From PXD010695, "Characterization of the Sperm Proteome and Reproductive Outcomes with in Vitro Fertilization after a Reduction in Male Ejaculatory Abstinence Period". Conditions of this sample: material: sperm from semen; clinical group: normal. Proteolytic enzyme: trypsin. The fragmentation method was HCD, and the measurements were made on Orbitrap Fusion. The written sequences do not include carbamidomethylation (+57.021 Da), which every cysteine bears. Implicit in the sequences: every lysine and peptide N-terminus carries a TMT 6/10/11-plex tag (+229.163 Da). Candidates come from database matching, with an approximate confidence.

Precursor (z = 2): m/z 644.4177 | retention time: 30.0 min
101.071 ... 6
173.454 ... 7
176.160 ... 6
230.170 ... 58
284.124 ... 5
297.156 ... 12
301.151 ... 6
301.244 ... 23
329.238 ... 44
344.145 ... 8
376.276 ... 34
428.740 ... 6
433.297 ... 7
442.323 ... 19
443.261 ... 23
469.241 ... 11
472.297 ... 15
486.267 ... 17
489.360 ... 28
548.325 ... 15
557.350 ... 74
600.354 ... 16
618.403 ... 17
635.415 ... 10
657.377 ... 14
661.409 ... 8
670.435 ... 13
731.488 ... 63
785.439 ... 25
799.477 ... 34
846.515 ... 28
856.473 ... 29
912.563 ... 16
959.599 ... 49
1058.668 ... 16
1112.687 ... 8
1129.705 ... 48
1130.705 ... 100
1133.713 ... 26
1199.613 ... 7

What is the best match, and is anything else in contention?
VLDLELK
Probability correct: 99%
Runners-up: none found

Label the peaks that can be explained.
y1 = 376.276, y2 = 489.360, y3 = 618.403, y4 = 731.488, y5 = 846.515, y6 = 959.599, b1 = 329.238, b2 = 442.323, b3 = 557.350, b4 = 670.435, b5 = 799.477, b6 = 912.563, a1 = 301.244, prec-H2O++ = 635.415, intact tag = 230.170

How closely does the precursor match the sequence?
Compared with the calculated m/z (644.4180), the error amounts to -0.5 ppm.

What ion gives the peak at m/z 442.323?
The ion observed at m/z 442.323 is b2. It represents the first 2 residues (VL), charge 1+.